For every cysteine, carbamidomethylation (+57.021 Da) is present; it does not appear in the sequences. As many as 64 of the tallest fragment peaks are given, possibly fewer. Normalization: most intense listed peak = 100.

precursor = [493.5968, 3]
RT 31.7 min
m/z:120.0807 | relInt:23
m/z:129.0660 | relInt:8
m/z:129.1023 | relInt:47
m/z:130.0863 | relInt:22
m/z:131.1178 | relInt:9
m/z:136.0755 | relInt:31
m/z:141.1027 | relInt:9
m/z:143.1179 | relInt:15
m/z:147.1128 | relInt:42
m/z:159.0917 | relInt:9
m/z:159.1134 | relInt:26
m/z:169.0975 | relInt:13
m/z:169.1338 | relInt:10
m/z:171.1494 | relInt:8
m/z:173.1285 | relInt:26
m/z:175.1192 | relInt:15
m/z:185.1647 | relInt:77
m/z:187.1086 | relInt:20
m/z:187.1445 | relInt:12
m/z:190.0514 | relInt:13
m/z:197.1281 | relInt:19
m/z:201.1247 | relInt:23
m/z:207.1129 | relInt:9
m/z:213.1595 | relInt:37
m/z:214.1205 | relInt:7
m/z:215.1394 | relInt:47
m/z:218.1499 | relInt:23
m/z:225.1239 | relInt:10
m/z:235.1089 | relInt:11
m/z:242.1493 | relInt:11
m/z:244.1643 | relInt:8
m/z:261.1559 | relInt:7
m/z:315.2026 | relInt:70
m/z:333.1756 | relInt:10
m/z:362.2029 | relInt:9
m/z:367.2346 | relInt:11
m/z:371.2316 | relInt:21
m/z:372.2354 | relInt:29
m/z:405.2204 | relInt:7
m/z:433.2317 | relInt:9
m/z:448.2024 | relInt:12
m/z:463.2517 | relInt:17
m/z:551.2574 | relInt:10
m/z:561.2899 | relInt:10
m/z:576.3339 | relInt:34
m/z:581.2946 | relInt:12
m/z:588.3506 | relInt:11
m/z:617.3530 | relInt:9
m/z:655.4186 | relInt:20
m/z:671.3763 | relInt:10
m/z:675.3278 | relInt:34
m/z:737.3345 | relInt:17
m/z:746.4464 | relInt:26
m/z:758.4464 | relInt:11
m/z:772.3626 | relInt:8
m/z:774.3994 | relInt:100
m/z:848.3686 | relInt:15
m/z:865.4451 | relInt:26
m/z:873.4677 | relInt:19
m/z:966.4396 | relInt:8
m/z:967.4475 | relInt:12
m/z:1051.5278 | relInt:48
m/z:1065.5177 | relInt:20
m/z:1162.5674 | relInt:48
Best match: VSLQWGHQEVPAK, probability 99%
Modified residues: none
Molecular formula: C67H103N19O19
Theoretical neutral mass: 1477.7678 Da
Mass error: +0.5 ppm
Matched intensity: 35%
Bond coverage: 8 of 12
Observed mass: 1477.769 Da
Peptide ends: one end was not made by the enzyme
Annotation: 315.2026 y3, 1162.5674 y10-NH3, 1051.5278 y9, 129.1023 y1-H2O, 147.1128 y1, 865.4451 y8, 159.1134 a2, 201.1247 y2-NH3, 218.1499 y2, 130.0863 y1-NH3, 187.1086 b2, 1065.5177 b9, 169.0975 b2-H2O, 581.2946 y10-H2O(2+), 671.3763 y6, 433.2317 y8(2+), 159.0917 immonium W

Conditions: This sample is of Homo sapiens origin. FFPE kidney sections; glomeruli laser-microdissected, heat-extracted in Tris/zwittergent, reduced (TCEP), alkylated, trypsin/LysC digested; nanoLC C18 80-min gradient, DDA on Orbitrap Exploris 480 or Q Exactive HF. Sample conditions: material: laser-microdissected glomeruli (FFPE kidney biopsy). The digest was prepared with trypsin.